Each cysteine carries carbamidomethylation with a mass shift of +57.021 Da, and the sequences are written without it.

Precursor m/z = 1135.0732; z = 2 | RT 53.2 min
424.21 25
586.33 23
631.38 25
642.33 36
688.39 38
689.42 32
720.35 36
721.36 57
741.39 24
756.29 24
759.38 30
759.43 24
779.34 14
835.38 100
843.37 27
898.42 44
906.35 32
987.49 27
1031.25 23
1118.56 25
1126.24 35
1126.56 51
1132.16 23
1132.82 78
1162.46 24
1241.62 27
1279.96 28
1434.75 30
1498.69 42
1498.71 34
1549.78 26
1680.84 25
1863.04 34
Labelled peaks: 721.36 y7+; 1434.75 y14+; 1549.78 y15+; 720.35 b6+; 835.38 b7+; 1118.56 b10+; 1126.56 precursor-NH3++
Best candidate: IYADKEN[+0.9840]GIITLTDSGIGMTR
Match probability: 0.60
Observed mass: 2268.132 Da

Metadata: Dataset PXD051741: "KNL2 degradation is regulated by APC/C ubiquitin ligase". Sample species: Arabidopsis thaliana. Enzyme used for proteolysis: trypsin. Note that the instrument was maXis.